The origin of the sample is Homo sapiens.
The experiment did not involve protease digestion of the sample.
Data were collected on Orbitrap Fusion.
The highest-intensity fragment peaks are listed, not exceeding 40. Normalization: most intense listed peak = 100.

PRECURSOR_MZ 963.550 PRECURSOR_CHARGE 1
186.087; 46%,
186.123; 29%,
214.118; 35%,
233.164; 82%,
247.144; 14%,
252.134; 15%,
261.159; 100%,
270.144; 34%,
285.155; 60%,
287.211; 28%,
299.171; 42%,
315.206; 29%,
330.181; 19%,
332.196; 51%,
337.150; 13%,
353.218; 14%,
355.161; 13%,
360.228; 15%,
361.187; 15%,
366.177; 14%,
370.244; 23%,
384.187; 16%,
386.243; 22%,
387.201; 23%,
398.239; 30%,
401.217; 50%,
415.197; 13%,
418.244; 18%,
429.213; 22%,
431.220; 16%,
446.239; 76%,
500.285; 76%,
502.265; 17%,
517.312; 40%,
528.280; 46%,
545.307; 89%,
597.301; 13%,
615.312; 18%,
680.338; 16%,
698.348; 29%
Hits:
  FLANVSTVL (confidence 98%)
Modified residues: none
Elemental formula: C45H74N10O13
Explained intensity: 51%
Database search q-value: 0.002
Protein: Hemoglobin subunit alpha (HBA, P01966)
Location: 129-137
Neutral mass: 962.543 Da
Stretches of unproven order: F1-L2, S6-L9
Assigned peaks:
261.16  b2
332.20  b3
446.24  b4
545.31  b5
429.21  b4-NH3
528.28  b5-NH3
615.31  b6-NH3
233.16  a2
418.24  a4
517.31  a5
285.16  int ANV
299.17  int LAN
398.24  int LANV